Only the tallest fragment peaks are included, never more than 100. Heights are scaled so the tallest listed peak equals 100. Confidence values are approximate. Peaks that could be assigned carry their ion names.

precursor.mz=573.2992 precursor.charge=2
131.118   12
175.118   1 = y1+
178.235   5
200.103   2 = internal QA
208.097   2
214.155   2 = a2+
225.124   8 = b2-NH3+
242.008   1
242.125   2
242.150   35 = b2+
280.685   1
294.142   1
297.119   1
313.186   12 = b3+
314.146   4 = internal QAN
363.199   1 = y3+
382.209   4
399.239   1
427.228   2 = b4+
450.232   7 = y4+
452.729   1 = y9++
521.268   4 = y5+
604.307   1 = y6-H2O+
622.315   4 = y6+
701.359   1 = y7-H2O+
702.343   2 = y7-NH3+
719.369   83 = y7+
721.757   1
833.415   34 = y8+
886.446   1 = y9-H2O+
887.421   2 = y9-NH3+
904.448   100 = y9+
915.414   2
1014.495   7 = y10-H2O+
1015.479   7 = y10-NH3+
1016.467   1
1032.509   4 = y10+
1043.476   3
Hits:
1) IQANPTASTSR - 0.99
Elemental formula: C46H80N16O18
Bonds covered: 9 of 10
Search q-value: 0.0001
From protein: Uncharacterized protein LOC113495269 isoform X1 (LOC113495269, A0A7E5VN75)
Position in protein: 79-89
Organism: Trichoplusia ni
Order not fixed by the main ion series: T9-S10

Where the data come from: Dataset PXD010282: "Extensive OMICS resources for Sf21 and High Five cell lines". Organisms in this study: Spodoptera frugiperda and Trichoplusia ni. Protein cleavage by trypsin. The peak lists were processed by MaxQuant, which moves fragments of known charge to their 1+ m/z.